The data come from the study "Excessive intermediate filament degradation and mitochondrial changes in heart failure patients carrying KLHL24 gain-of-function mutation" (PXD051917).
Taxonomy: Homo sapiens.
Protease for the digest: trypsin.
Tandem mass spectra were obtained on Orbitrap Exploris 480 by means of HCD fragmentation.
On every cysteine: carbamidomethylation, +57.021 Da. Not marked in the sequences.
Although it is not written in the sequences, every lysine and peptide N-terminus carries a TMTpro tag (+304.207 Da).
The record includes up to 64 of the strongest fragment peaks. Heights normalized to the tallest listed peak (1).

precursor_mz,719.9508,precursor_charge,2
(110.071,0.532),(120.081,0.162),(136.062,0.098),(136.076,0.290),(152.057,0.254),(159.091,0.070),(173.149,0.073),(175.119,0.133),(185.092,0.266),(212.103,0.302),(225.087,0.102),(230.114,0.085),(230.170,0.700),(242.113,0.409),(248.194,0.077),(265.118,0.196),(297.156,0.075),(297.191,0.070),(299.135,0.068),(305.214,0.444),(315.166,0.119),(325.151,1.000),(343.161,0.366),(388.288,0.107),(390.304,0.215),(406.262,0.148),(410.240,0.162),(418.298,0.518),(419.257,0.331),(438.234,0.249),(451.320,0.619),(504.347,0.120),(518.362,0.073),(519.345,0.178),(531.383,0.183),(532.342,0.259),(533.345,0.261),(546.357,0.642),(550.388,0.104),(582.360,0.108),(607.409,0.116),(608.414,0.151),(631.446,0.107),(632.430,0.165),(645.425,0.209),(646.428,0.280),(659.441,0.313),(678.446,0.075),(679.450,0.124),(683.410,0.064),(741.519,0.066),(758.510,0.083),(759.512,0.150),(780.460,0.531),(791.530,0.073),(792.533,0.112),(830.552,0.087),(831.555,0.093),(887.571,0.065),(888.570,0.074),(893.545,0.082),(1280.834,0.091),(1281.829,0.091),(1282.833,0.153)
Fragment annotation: {"546.36": "b2+", "451.32": "y1+", "780.46": "y4+", "418.30": "b1+", "305.21": "tag ion", "659.44": "b3+", "390.30": "a1+", "582.36": "y2+", "631.45": "a3+", "893.55": "y5+", "518.36": "a2+", "683.41": "y3+"}
Proposed peptide: LQLPTMK [99%]
Modifications: only the fixed ones; Elemental formula: C53[13C]14H117N11[15N]4O16S; Theoretical neutral mass: 1437.8875 Da; Mass error: -0.3 ppm; Share of listed intensity explained: 27%; Backbone bonds with an ion: 6 of 6; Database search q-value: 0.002; Source protein: Receptor-type tyrosine-protein phosphatase kappa (PTPRK, Q15262); Protein positions: 93-99; Organism: Homo sapiens; Measured neutral mass: 1437.887 Da; Residues the ladder does not order: none